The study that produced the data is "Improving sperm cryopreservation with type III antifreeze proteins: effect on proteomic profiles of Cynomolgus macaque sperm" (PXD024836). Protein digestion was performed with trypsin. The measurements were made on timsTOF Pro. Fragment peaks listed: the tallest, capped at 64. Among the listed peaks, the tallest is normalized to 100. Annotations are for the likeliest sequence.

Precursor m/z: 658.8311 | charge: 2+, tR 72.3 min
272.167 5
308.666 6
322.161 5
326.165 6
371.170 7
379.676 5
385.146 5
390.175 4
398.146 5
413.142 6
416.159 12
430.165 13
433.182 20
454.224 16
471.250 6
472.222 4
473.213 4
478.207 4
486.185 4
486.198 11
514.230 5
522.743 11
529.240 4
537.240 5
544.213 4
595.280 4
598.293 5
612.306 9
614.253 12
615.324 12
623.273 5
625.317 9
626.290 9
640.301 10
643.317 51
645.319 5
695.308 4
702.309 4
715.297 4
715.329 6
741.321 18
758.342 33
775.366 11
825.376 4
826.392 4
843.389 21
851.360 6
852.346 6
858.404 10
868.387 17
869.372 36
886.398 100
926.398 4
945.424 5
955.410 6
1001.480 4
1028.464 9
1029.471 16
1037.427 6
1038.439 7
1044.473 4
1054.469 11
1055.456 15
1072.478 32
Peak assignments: 886.398 = b7, 643.317 = b5, 869.372 = b7-17, 758.342 = b6, 1072.478 = b8, 433.182 = b3, 741.321 = b6-17, 868.387 = b7-18, 454.224 = internal PIDQ, 1055.456 = b8-17, 430.165 = internal DQW, 416.159 = b3-17, 615.324 = a5, 1054.469 = b8-18, 486.198 = internal C[+57.0215]PID, 640.301 = internal PIDQW, 858.404 = a7, 626.290 = b5-17, 371.170 = internal C[+57.0215]PI, 326.165 = internal PID, 322.161 = b5^2, 379.676 = b6^2
Rank 1: [+43.0058]-KTC[+57.0215]PIDQWIL [moderate]; alternatively K[+43.0058]TC[+57.0215]PIDQWIL [very low]
Same sequence; the site is what is uncertain.